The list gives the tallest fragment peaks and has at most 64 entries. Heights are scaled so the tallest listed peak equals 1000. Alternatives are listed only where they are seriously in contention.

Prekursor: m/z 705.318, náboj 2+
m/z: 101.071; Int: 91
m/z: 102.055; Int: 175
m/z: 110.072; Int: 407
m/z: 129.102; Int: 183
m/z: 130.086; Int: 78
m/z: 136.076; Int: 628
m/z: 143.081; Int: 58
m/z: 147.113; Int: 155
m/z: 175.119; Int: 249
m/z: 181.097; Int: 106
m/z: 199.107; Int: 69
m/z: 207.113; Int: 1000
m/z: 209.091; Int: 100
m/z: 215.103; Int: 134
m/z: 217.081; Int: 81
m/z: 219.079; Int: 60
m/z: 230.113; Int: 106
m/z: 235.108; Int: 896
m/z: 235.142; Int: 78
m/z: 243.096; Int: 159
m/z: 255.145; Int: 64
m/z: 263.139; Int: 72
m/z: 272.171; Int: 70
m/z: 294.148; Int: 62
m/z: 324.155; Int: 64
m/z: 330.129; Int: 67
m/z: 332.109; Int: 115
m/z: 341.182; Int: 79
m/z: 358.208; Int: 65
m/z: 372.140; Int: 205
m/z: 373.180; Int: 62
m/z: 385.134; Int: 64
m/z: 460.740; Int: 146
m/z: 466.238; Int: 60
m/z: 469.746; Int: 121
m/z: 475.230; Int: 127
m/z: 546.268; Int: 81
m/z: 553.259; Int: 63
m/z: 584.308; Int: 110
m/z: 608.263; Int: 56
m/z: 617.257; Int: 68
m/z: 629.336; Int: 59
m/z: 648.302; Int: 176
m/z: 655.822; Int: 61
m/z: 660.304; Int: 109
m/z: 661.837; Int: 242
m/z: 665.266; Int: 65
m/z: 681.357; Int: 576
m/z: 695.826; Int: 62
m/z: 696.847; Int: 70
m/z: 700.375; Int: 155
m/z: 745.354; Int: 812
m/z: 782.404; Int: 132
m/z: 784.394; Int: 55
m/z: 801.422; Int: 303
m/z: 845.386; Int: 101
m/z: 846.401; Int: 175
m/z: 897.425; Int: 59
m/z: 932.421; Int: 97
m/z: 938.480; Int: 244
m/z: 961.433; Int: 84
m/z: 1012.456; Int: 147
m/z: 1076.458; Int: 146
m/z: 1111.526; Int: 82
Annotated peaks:
101.071 → imm(Q)
102.055 → imm(E)
129.102 → y1-H2O
130.086 → y1-NH3
136.076 → imm(Y)
147.113 → y1
181.097 → internal-TP-H2O
199.107 → internal-TP
207.113 → a2
215.103 → internal-VD
217.081 → internal-DT
235.108 → b2
235.142 → internal-YV-CO
263.139 → internal-YV
294.148 → y2
324.155 → internal-PPE
330.129 → internal-VDD
332.109 → internal-DDT
341.182 → y6-CH4SO^2
358.208 → y3-CH4SO
373.180 → y6^2
584.308 → y5-CH4SO
648.302 → y5
681.357 → y6-CH4SO
745.354 → y6
782.404 → y7-CH4SO
846.401 → y7
897.425 → y8-CH4SO
961.433 → y8
1012.456 → y9-CH4SO
1076.458 → y9
1111.526 → y10-CH4SO
Assignment: AYVDDTPPEQM[+15.9949]K (near certain, 99%)
PTMs: oxidation on M11 | Formula: C60H92N14O23S | Theoretical neutral mass: 1408.6180 Da | Share of listed intensity explained: 63% | Bond coverage: 8 of 11 | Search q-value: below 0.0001 | Protein match: Bifunctional glutamate/proline--tRNA ligase (GluProRS, P28668) | Residues: 295-306 | Organism: Drosophila melanogaster | Neutral mass: 1408.621 Da | Residues the ladder does not order: A1-Y2, P8-Q10

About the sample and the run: Species sampled: Drosophila melanogaster. Peptides were generated by digestion with trypsin. Instrument: Q Exactive; fragmentation: HCD.